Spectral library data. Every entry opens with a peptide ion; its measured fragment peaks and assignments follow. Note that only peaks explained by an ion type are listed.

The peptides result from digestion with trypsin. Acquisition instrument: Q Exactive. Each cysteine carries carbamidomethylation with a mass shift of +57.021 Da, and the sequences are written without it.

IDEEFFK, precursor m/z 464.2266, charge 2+
MZ 84.081 | relInt 11 | ion immonium K-NH3; MZ 86.097 | relInt 100 | ion immonium L/I; MZ 120.081 | relInt 21 | ion immonium F; MZ 129.102 | relInt 14 | ion y1-H2O; MZ 130.084 | relInt 5 | ion y1-NH3; MZ 147.113 | relInt 10 | ion y1; MZ 201.123 | relInt 8 | ion a2; MZ 229.118 | relInt 6 | ion b2; MZ 276.171 | relInt 2 | ion y2-H2O; MZ 294.181 | relInt 13 | ion y2;
MZ 374.119 | relInt 16 | ion internal DEE; MZ 406.160 | relInt 2 | ion internal EEF; MZ 441.249 | relInt 6 | ion y3; MZ 521.190 | relInt 2 | ion internal DEEF; MZ 552.279 | relInt 1 | ion y4-H2O; MZ 570.293 | relInt 3 | ion y4; MZ 681.322 | relInt 1 | ion y5-H2O; MZ 699.334 | relInt 2 | ion y5; MZ 814.362 | relInt 5 | ion y6
Confidence: confident

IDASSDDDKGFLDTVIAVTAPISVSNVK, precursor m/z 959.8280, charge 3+
MZ 199.071 | relInt 3 | ion internal DT-H2O; MZ 201.124 | relInt 9 | ion a2; MZ 217.082 | relInt 7 | ion internal DT; MZ 229.118 | relInt 17 | ion b2; MZ 282.143 | relInt 4 | ion b3-H2O; MZ 298.141 | relInt 3 | ion internal DTV-H2O; MZ 300.156 | relInt 7 | ion b3; MZ 316.152 | relInt 4 | ion internal DTV; MZ 360.225 | relInt 4 | ion y3; MZ 369.177 | relInt 7 | ion b4-H2O;
MZ 422.250 | relInt 4 | ion y8²⁺; MZ 430.231 | relInt 4 | ion y4-NH3; MZ 447.257 | relInt 19 | ion y4; MZ 546.323 | relInt 4 | ion y5; MZ 598.319 | relInt 7 | ion internal PISVSN; MZ 633.358 | relInt 22 | ion y6; MZ 790.359 | relInt 8 | ion b15²⁺; MZ 843.493 | relInt 100 | ion y8; MZ 914.531 | relInt 40 | ion y9; MZ 947.397 | relInt 4 | ion b9;
MZ 1015.578 | relInt 46 | ion y10; MZ 1114.648 | relInt 34 | ion y11; MZ 1151.487 | relInt 19 | ion b11; MZ 1185.686 | relInt 25 | ion y12; MZ 1264.566 | relInt 11 | ion b12; MZ 1298.769 | relInt 16 | ion y13; MZ 1379.594 | relInt 5 | ion b13; MZ 1462.635 | relInt 46 | ion b14-H2O; MZ 1480.644 | relInt 32 | ion b14; MZ 1561.700 | relInt 22 | ion b15-H2O;
MZ 1579.712 | relInt 15 | ion b15
Confidence: confident